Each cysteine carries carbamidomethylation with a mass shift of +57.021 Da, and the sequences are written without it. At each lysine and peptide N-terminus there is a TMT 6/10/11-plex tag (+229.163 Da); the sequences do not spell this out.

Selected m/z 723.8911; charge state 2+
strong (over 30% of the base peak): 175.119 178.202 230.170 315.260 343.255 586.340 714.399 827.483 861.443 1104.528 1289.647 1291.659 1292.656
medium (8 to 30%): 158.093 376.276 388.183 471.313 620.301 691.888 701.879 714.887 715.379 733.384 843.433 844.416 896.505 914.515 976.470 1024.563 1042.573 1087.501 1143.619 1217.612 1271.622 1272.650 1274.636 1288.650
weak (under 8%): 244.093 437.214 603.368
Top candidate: IQDQLSQTER
Confidence: 99%
Also possible: none
Modifications: only the fixed ones; Chemical formula: C57[13C]4H104N17[15N]O22; Explained intensity: 66%; Backbone bonds with an ion: 9 of 9; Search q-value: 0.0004; Measured neutral mass: 1445.768 Da; Order not shown by the fragments: none
Labelled peaks:
y1-NH3: 158.093
y1: 175.119
cleaved tag: 230.170
int QD: 244.093
a1: 315.260
b1: 343.255
y3-NH3: 388.183
b2: 471.313
b3: 586.340
y5: 620.301
b4: 714.399
prec-H2O 2+: 714.887
prec-NH3 2+: 715.379
y6: 733.384
b5: 827.483
y7-H2O: 843.433
y7-NH3: 844.416
y7: 861.443
b6-H2O: 896.505
b6: 914.515
y8: 976.470
b7-H2O: 1024.563
b7: 1042.573
y9-NH3: 1087.501
y9: 1104.528
b8: 1143.619

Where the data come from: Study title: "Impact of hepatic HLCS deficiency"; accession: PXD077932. Species of origin: Mus musculus. Conditions of this sample: run type: fraction series; material: liver; genotype: Hlcs floxed; time: 24 h fasted; tmt mix: eGFP-injected control and iCre-injected Hlcs liver knockout; fraction: 20. For digestion, trypsin was used. Instrument used: Orbitrap Fusion Lumos. Fragmentation used: HCD.